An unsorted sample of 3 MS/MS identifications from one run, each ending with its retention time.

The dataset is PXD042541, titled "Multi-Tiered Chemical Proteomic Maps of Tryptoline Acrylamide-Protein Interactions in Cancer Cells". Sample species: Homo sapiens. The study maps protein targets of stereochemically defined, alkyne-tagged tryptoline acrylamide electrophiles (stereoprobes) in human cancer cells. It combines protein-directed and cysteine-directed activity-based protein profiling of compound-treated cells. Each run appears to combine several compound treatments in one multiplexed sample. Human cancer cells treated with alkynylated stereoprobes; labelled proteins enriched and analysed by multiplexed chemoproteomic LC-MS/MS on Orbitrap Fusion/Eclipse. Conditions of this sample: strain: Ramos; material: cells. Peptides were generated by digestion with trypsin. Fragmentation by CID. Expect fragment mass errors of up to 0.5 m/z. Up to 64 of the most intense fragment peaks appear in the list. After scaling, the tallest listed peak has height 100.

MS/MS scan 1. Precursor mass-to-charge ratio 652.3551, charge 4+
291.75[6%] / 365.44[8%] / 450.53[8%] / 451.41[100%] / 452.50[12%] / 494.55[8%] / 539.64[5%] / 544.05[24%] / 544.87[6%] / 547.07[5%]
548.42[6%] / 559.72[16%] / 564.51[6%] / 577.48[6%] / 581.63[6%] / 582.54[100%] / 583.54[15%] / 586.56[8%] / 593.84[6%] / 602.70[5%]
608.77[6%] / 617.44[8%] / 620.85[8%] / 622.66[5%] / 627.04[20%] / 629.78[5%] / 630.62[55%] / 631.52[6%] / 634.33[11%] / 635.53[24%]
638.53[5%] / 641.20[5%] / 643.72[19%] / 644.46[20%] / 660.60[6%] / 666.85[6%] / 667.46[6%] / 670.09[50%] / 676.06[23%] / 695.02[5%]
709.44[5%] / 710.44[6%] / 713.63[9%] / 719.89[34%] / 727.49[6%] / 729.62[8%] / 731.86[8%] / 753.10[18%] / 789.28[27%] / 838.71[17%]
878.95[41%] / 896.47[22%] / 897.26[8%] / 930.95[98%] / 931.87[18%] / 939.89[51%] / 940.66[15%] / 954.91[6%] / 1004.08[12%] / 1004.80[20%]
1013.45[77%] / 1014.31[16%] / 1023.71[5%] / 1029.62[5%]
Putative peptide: RLHLGIPEAVFVEDVDSFMK[TMTpro] (0.99)
Labelled peaks:
451.41 y1
582.54 y2
1013.45 b18^2
939.89 b17^2
789.28 b14^2
544.05 b10^2
676.06 b18^3
896.47 b16^2
627.04 b17^3
838.71 b15^2
583.54 y2+i
452.50 y1+i
1004.08 b18-18^2
731.86 b13^2
729.62 y3
617.44 b11^2
494.55 b9^2
577.48 b5
Elution time: 137.1 minutes

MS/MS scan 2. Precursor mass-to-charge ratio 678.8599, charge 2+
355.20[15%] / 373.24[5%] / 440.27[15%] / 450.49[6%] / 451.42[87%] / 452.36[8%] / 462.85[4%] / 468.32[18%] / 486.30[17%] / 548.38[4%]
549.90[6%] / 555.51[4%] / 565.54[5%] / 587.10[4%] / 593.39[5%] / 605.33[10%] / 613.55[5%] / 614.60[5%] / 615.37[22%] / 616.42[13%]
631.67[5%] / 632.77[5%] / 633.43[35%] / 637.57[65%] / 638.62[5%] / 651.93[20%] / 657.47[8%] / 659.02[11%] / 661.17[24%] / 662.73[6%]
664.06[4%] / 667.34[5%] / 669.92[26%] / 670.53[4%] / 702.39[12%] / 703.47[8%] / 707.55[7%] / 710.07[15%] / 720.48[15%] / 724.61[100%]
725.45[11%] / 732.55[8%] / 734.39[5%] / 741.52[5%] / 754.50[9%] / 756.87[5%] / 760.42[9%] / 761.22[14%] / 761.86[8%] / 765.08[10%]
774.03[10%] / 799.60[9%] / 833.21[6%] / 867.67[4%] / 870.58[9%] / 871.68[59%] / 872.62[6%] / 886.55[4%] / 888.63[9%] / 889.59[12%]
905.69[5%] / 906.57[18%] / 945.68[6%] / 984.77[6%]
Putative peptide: EENLFSWK[TMTpro] (0.99)
Labelled peaks:
724.61 y3
451.42 y1
637.57 y2
871.68 y4
633.43 b5
669.92 prec-18^2
615.37 b5-18
468.32 b4-18
906.57 b7
486.30 b4
720.48 b6
355.20 b3-18
889.59 b7-17
702.39 b6-18
725.45 y3+i
888.63 b7-18
452.36 y1+i
707.55 y3-17
872.62 y4+i
984.77 y5
373.24 b3
638.62 y2+i
Elution time: 75.5 minutes

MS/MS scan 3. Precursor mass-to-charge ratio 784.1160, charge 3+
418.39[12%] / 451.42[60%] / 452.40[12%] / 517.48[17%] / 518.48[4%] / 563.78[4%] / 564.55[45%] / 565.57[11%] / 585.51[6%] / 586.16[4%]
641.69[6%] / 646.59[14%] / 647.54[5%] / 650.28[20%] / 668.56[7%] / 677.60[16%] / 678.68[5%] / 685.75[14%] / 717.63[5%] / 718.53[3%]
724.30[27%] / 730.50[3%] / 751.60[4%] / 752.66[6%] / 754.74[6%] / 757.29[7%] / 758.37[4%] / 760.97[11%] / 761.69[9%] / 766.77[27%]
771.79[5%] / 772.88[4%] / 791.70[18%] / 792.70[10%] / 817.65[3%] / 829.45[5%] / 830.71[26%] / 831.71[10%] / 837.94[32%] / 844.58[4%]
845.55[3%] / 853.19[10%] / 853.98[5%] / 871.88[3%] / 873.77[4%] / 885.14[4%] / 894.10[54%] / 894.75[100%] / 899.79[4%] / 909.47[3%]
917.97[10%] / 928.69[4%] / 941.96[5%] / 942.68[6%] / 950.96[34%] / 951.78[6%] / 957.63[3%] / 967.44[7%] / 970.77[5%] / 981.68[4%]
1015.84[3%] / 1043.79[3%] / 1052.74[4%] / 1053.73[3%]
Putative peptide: [TMTpro]-LVEALC[Trioxidation]AEHQINLIK[TMTpro] (0.90)
Labelled peaks:
451.42 y1
894.10 b13^2
564.55 y2
950.96 b14^2
724.30 b10^2
830.71 b5
650.28 y8^2
791.70 y4
517.48 b2
677.60 y3
646.59 b3
685.75 y9^2
452.40 y1+i
418.39 b1
565.57 y2+i
760.97 y10^2
917.97 y13^2
792.70 y4+i
853.19 y12^2
831.71 b5+i
585.51 y7^2
717.63 b4
647.54 b3+i
678.68 y3+i
518.48 b2+i
1052.74 b7
981.68 b6
1053.73 b7+i
817.65 y11^2
Elution time: 119.8 minutes